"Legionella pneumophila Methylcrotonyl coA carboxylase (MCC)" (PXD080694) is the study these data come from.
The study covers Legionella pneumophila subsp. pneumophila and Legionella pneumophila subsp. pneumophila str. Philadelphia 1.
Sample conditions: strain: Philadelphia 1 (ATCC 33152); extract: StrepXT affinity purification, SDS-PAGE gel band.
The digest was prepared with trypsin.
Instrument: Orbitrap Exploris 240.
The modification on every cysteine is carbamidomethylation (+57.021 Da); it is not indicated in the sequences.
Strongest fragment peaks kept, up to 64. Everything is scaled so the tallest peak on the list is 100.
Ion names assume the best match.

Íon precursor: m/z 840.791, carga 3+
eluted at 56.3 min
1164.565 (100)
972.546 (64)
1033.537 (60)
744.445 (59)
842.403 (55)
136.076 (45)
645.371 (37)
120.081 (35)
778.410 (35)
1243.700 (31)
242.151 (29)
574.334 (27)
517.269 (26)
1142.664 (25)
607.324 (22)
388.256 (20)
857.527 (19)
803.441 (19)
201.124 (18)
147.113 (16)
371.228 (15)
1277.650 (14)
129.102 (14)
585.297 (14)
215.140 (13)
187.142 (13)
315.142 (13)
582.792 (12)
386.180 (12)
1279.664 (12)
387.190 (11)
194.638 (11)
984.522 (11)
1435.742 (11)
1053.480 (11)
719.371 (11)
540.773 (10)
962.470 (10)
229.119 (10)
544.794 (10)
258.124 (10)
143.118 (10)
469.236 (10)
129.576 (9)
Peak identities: y(1) +K at 147.11, y(3) +QI at 388.26, y(4) +W at 574.33, y(5) +A at 645.37, y(6) +V at 744.45, y(7) +L at 857.53, y(8) +D at 972.55, y(10) +GL at 1142.66, y(11) +T at 1243.70, b(2) +LQ at 242.15, b(5) +VEH at 607.32, b(7) +PV at 803.44, b(9) +TE at 1033.54, b(9)²⁺ at 517.27, b(10) +M at 1164.57, b(10)²⁺ at 582.79, b(11) +I at 1277.65, b(13) +TG at 1435.74, y(1)-H2O at 129.10, y(3)-NH3 at 371.23, int. VT at 201.12, int. IT at 215.14, int. VE at 229.12, int. AW at 258.12, int. AWQ at 386.18, int. TGLD at 387.19
Candidate peptides:
* LQVEHPVTEMITGLDLVAWQIK	high
Mods: none | Elemental formula: C115H186N28O33S | Monoisotopic mass: 2519.3458 Da | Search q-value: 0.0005 | Source protein: Biotin carboxylase (lpg1829, Q5ZUG9) | Protein positions: 316-337 | Organism: Legionella pneumophila | Neutral mass: 2519.351 Da | Residues the ladder does not order: L1-Q2, V3-H5, P6-V7, T8-E9, Q20-I21